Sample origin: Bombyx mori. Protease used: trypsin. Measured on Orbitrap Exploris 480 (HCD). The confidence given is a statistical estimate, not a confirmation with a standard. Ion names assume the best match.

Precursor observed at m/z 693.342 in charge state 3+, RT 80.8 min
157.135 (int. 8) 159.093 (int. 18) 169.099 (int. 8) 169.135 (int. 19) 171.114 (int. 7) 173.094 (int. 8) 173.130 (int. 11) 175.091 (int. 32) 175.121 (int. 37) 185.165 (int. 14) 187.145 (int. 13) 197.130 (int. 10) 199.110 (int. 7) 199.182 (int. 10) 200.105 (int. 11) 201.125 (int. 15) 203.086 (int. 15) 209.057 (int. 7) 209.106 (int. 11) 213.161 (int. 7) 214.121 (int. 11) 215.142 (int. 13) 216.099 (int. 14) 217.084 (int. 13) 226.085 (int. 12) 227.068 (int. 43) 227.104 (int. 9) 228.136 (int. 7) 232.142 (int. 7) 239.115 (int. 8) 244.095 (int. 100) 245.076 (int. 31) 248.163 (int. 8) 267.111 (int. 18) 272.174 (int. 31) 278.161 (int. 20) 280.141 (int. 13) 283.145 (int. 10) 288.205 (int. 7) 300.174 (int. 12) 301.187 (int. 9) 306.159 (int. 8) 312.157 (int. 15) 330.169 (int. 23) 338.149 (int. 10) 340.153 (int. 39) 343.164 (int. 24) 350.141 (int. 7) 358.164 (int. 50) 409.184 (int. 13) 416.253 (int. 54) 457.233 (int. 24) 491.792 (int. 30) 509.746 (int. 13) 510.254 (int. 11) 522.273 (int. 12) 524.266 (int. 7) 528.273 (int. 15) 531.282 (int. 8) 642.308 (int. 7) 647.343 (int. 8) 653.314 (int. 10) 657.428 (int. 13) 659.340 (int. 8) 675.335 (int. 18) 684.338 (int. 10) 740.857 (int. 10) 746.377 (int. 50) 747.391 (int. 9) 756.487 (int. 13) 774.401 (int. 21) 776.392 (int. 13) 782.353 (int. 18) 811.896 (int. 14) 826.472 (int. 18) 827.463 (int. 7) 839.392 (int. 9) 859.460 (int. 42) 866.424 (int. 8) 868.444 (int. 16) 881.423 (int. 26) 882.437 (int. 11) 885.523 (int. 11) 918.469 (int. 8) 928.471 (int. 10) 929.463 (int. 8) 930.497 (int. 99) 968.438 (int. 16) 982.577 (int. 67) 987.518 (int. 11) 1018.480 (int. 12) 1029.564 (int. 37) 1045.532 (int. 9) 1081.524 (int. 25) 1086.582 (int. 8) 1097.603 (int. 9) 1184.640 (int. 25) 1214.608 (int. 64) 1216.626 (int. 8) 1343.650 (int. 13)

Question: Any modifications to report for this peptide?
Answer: Nope.

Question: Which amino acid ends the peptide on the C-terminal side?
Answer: That is arginine (R).

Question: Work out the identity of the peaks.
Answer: W immonium 159.093, y1 175.121, a2 216.099, b2-H2O 226.085, b2-NH3 227.068, b2 244.095, internal AAH 280.141, internal AHE 338.149, internal VEE-H2O 340.153, b3 343.164, internal VEE 358.164, internal AAHE 409.184, y7^2 509.746, y3 524.266, y4 653.314, y11^2 740.857, y5 782.353, y13^2 811.896, y14^2 868.444, y6 881.423, y7 1018.480, y9 1214.608, y10 1343.650

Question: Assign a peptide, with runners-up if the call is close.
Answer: DQVLAAHEPVHVEEYWR
Est. probability: 99%

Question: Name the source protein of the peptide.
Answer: Uncharacterized protein (778510, A0FDR2), residues 40 to 56.